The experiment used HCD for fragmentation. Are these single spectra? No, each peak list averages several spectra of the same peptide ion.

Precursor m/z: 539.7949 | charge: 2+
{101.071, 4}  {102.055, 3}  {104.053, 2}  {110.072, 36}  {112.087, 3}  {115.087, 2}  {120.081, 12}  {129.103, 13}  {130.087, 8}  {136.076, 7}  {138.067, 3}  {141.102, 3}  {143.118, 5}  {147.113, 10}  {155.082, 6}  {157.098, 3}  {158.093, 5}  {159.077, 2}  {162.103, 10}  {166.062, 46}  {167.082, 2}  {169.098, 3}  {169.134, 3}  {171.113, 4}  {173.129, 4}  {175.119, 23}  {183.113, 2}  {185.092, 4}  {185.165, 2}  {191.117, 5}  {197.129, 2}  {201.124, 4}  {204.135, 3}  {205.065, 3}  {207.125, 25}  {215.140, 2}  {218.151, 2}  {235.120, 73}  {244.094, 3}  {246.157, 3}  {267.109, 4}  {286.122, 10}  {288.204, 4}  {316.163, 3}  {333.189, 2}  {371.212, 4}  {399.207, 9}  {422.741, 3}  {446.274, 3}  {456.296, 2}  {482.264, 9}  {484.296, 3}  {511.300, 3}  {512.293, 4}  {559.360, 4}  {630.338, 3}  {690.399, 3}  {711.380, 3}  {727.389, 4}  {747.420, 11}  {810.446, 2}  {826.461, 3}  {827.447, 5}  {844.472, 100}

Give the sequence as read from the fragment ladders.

The precursor appears at m/z 539.7949 with charge 2+; its neutral mass is 1077.575 Da.

y ladder from the C-terminus, baseline water + proton = 19.018:
y1 175.119: +156.101 = R
y2 246.157: +71.038 = A
y3 333.189: +87.032 = S
y4 446.274: +113.085 = L/I
y5 559.360: +113.086 = L/I
y6 690.399: +131.039 = M
y7 747.420: +57.021 = G
y8 844.472: +97.052 = P
Delta (MH+ - last y): 234.11 = possibly A + Y, or F + S, or H + P (order not shown)

Reading, N- to C-terminus: {234.11}PGMLLSAR (unresolved stretches are given as masses). Mass does not tell L from I, so L stands for either.

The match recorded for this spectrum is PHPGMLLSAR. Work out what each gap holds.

234.11 Da is PH, whose residues add up to 234.112.
Whole peptide: calculated 1077.575 Da, measured 1077.575.

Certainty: 99%
Identified fragments:
mz,ion
104.053,imm. M
110.072,imm. H
112.087,imm. R-NH3
155.082,PG internal
158.093,y1-NH3
159.077,SA internal
173.129,LS-CO internal
175.119,y1
183.113,LS-H2O internal
201.124,LS internal
207.125,a2
235.120,b2
246.157,y2
286.122,PGM internal
316.163,y3-NH3
333.189,y3
399.207,PGML internal
422.741,y8^2+
446.274,y4
482.264,y9-H2O^2+
512.293,PGMLL internal
559.360,y5
690.399,y6
747.420,y7
826.461,y8-H2O
827.447,y8-NH3
844.472,y8